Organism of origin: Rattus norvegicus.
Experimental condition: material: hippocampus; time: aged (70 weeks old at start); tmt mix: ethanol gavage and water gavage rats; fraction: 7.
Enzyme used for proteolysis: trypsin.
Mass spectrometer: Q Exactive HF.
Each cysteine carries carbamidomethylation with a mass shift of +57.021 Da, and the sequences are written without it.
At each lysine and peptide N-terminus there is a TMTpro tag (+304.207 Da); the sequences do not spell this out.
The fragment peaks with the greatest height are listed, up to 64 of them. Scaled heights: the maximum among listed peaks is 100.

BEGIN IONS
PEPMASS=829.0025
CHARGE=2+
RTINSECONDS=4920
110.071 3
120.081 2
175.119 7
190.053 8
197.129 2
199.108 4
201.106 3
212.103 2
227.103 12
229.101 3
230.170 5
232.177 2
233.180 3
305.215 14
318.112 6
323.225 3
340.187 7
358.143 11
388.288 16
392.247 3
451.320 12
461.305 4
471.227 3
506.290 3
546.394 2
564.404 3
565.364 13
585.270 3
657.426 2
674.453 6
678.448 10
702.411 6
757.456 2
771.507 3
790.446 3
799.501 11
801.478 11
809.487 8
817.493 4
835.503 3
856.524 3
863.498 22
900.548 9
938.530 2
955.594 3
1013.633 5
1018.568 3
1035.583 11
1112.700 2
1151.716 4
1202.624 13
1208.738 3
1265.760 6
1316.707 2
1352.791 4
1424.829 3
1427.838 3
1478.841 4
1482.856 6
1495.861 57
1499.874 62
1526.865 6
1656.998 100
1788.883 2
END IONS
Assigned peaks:
1656.998: precursor
305.215: cleaved tag
801.478: b6
900.548: b7
175.119: y1
1265.760: y12
702.411: b5
1013.633: b8
1151.716: y10
392.247: b1
856.524: y7
955.594: y8
506.290: b3
1208.738: y11
1112.700: b9
757.456: y6
Interpretation: SGGPVVVLVQLER 90%
Modified residues: only the fixed ones; Error: +0.6 ppm; Backbone bonds with an ion: 9 of 12; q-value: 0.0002; Neutral mass: 1655.990 Da